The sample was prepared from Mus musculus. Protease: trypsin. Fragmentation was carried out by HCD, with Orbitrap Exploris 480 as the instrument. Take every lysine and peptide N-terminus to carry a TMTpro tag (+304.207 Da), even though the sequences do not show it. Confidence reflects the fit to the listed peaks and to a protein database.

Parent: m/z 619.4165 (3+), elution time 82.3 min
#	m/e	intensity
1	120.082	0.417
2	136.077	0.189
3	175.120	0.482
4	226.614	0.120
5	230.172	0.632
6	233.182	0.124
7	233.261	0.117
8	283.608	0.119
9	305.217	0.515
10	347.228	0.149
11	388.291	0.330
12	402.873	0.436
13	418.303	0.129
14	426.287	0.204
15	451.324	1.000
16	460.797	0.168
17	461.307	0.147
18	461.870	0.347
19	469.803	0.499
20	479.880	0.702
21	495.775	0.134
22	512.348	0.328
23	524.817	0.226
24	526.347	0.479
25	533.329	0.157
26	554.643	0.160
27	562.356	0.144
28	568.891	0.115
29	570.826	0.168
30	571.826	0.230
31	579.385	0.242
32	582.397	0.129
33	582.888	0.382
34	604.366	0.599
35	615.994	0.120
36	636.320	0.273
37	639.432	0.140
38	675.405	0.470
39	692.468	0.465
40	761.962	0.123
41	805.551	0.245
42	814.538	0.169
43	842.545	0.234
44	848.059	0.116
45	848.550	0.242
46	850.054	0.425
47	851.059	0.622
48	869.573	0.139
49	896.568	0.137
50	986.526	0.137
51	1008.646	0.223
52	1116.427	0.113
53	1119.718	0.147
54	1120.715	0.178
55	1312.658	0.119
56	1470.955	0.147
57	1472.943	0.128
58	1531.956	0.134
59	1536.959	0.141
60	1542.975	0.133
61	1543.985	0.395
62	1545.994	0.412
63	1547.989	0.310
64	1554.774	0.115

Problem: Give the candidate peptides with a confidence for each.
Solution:
- KNSILLQK (firm, 99%)

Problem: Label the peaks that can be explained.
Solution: y1 +K at 451.324 | y2 +Q at 579.385 | y3 +L at 692.468 | y4 +L at 805.551 | y7 +NSI at 1119.718 | b2²⁺ +KN at 426.287 | b3²⁺ +S at 469.803 | b4²⁺ +I at 526.347 | b5²⁺ +L at 582.888 | b6²⁺ +L at 639.432 | y2-NH3 at 562.356 | b3-H2O²⁺ at 460.797 | cleaved tag at 305.217 | y7 M+1 at 1120.715

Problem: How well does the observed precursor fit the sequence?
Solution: Theoretical m/z 619.4098; mass error +10.8 ppm.

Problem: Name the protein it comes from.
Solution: Potassium/sodium hyperpolarization-activated cyclic nucleotide-gated channel 1 (Hcn1, O88704), residues 586 to 593.

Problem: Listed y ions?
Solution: y1, y2, y3, y4 and y7.

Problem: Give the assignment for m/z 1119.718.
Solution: m/z 1119.718 corresponds to y7, i.e. the last 7 residues (NSILLQK), charge 1+.